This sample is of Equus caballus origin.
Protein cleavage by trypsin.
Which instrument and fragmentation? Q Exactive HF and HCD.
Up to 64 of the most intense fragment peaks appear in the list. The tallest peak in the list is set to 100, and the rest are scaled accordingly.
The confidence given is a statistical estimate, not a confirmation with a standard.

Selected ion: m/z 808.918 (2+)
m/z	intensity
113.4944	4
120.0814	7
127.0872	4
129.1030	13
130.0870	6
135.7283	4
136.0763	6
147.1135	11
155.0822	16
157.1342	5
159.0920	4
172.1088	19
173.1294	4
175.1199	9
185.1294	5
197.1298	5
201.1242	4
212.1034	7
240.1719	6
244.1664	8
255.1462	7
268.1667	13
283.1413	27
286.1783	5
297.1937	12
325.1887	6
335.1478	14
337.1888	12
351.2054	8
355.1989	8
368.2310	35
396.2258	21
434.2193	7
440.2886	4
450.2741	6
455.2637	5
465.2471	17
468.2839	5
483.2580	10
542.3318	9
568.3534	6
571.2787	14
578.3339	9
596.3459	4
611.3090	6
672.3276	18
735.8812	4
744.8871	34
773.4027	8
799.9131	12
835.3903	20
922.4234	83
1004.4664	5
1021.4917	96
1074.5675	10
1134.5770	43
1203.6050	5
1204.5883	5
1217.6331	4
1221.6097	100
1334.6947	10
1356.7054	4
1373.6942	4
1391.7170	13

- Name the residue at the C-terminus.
  Arginine, symbol R.

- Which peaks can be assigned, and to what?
  127.09 int GP-CO, 136.08 imm. Y, 155.08 int GP, 173.13 int LS-CO, 175.12 y1, 201.12 int LS, 212.10 int GPG, 255.15 a4, 268.17 int PGL, 283.14 b4, 325.19 int GPGL, 335.15 y2, 355.20 int PGLS, 368.23 a5, 396.23 b5, 434.22 y3, 455.26 a6, 465.25 b6-H2O, 468.28 int PGLSI, 483.26 b6, 571.28 y4, 578.33 b7-H2O, 596.35 b7, 611.31 y10 2+, 672.33 y5, 735.88 y13-H2O 2+, 744.89 y13 2+, 773.40 y14 2+, 799.91 precursor-H2O 2+, 835.39 y6, 922.42 y7, 1004.47 y8-NH3, 1021.49 y8, 1134.58 y9, 1203.61 y10-H2O, 1204.59 y10-NH3, 1221.61 y10, 1334.69 y11, 1373.69 y12-H2O, 1391.72 y12

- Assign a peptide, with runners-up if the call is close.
  AGPGLSIVSYTHVC[+57.0215]R - confident, 99%

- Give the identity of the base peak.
  The signal at m/z 1221.6097 is annotated y10: the last 10 residues (SIVSYTHVCR), charge 1+.

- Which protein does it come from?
  UPAR/Ly6 domain-containing protein (F7C456), residues 196 to 210 (shared; other genes: 5).